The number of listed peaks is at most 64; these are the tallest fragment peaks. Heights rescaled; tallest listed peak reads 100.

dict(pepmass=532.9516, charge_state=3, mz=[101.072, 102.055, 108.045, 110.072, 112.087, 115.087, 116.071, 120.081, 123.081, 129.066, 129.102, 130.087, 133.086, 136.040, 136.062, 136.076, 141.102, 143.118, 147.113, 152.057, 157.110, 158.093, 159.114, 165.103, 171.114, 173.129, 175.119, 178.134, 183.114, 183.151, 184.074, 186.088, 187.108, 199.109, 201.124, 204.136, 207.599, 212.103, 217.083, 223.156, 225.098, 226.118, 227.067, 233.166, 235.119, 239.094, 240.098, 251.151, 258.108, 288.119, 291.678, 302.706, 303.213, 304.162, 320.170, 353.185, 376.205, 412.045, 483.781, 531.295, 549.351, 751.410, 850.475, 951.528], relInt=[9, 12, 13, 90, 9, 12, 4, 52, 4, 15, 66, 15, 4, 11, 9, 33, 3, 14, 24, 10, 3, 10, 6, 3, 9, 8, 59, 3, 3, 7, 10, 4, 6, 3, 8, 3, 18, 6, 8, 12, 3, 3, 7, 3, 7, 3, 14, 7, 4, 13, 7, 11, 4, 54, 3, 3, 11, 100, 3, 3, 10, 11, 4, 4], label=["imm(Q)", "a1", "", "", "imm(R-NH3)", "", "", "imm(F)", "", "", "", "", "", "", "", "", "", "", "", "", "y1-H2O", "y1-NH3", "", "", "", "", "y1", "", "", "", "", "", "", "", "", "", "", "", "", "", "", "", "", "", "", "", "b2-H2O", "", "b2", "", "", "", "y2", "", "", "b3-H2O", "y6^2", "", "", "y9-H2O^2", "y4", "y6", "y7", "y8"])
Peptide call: EQLFQTVSDVFKR [confident, 99%]
Modifications: none; Molecular formula: C72H113N19O22; Precursor mass error: +1.4 ppm; Explained intensity: 25%; Bonds covered: 7 of 12; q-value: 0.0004; Measured neutral mass: 1595.833 Da; Residues the ladder does not order: E1-Q2, L3-Q5, S8-D9, V10-F11

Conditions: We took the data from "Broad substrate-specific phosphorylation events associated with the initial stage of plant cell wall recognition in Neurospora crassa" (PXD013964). The biological source of the sample is Neurospora crassa. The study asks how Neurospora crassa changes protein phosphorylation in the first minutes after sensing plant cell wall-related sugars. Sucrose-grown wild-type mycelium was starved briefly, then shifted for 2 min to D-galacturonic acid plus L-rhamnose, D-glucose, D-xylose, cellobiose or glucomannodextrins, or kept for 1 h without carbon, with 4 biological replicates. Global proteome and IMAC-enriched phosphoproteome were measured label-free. Experimental condition: strain: FGSC 2489; genotype: wild type; medium: Vogel's salts, pre-grown on 2% sucrose; treatment: glucomannodextrins; dose: 2 mM; time: 2 minute; extract: IMAC phosphopeptide enrichment. The peptides result from digestion with trypsin. The instrument in this experiment was Q Exactive.